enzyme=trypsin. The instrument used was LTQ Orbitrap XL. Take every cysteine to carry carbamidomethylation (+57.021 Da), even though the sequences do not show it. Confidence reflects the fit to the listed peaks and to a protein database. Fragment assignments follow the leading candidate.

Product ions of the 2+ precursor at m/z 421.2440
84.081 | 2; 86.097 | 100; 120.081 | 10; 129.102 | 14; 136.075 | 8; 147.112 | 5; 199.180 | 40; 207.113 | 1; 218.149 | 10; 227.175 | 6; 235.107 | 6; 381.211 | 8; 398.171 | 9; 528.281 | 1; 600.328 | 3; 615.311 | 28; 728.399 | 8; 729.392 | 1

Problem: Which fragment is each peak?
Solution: y1 +K (147.112); y2 +A (218.149); y3 +Y (381.211); y4 +F (528.281); y5 +S (615.311); y6 +I (728.399); b2 +II (227.175); y1-H2O (129.102); a2 (199.180); int SF-CO (207.113); int SF (235.107); int SFY (398.171); imm. K-NH3 (84.081); imm. L/I (86.097); imm. F (120.081); imm. Y (136.075)

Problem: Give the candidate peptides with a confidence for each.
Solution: {"IISFYAK": "near certain"}

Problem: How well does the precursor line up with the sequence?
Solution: The mass error is -1.3 ppm, as the calculated m/z is 421.2445.

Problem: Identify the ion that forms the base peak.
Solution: At m/z 86.097 the ion is imm. L/I, which denotes the immonium ion of leucine or isoleucine.

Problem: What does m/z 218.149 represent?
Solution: That peak, m/z 218.149, is y2: the last 2 residues (AK), charge 1+.